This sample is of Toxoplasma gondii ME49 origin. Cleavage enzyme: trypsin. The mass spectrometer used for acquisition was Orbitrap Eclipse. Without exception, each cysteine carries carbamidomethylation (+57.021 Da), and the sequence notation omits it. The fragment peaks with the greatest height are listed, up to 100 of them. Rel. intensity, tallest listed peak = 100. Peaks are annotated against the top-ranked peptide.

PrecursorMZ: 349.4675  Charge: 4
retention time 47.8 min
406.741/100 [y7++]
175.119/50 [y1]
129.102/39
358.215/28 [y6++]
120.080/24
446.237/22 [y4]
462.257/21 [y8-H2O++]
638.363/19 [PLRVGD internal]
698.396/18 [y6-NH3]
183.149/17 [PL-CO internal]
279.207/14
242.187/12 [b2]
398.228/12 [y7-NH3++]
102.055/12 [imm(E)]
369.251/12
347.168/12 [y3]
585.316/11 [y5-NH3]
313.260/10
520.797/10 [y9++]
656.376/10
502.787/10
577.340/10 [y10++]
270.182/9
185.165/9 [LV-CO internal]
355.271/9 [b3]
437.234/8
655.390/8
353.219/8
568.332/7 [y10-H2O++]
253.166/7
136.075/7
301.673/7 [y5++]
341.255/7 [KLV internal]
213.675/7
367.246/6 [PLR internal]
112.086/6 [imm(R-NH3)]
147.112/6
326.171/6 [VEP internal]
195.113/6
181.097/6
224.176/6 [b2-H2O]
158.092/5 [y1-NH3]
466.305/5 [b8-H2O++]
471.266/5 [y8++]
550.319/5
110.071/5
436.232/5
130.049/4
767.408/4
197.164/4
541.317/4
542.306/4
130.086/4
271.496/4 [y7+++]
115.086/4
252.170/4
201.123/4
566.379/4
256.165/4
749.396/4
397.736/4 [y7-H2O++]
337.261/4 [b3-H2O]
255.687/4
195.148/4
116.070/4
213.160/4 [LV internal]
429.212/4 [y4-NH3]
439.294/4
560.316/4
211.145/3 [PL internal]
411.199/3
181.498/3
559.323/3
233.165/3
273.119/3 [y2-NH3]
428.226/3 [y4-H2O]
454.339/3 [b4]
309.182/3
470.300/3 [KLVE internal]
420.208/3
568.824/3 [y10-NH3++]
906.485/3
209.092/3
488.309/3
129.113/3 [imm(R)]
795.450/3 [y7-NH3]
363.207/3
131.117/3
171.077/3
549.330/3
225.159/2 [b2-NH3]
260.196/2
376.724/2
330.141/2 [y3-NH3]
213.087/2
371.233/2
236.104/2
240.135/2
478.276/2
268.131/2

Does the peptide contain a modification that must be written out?
Nope.

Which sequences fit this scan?
LKLVEPLRVGDR
Match probability: 98%